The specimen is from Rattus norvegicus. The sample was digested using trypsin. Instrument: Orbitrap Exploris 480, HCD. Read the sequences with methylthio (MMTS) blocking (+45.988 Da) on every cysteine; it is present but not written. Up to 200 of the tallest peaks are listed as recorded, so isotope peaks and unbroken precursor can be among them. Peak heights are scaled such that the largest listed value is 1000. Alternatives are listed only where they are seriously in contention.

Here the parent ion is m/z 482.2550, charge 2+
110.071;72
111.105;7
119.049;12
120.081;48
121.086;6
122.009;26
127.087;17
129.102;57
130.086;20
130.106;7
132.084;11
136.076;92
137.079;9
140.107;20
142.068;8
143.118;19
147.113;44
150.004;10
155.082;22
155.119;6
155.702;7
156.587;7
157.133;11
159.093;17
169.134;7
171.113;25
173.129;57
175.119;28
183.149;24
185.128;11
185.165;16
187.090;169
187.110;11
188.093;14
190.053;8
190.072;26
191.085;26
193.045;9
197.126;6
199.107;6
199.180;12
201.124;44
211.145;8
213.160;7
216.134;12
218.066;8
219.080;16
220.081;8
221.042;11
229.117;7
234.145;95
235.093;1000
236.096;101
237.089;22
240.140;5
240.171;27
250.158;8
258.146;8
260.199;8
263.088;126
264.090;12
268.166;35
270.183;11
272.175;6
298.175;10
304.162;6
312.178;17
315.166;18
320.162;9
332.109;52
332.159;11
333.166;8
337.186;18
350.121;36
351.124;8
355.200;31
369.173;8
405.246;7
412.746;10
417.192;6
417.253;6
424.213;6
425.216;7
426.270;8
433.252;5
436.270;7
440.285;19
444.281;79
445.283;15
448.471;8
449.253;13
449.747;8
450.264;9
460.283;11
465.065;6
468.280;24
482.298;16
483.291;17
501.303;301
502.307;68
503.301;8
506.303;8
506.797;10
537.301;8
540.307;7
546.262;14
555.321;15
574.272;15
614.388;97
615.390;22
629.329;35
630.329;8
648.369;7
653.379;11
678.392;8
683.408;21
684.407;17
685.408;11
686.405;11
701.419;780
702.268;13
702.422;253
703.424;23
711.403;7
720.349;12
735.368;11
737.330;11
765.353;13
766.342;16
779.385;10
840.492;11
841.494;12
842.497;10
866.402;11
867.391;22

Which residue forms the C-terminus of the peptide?
K, lysine.

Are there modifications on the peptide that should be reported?
No, nothing to report.

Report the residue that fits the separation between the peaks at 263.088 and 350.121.
Difference 87.033, in line with serine (S) (residue mass 87.032).

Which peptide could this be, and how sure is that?
CISIGPISK
How sure: almost certain

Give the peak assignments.
- y(1), 147.113
- y(2), 234.145
- y(4), 444.281
- y(5), 501.303
- y(6), 614.388
- y(7), 701.419
- b(2), 263.088
- b(3), 350.121
- y(1)-H2O, 129.102
- y(1)-NH3, 130.086
- y(2)-H2O, 216.134
- y(4)-H2O, 426.270
- y(7)-H2O, 683.408
- b(3)-H2O, 332.109
- a(1), 122.009
- a(2), 235.093
- int GP-CO, 127.087
- int IG-CO, 143.118
- int GP, 155.082
- int IG, 171.113
- int IS-CO, 173.129
- int PI-CO, 183.149
- int IS, 201.124
- int PI, 211.145
- int SIG, 258.146
- int IGP, 268.166
- int PIS, 298.175
- int SIGP, 355.200
- y(1)-H2O iso1, 130.106
- a(2) iso1, 236.096
- b(2) iso1, 264.090
- b(3) iso1, 351.124
- y(4) iso1, 445.283
- y(5) iso1, 502.307
- y(6) iso1, 615.390
- y(7)-H2O iso1, 684.407
- y(7)-H2O iso2, 685.408
- y(7) iso1, 702.422
- y(7) iso2, 703.424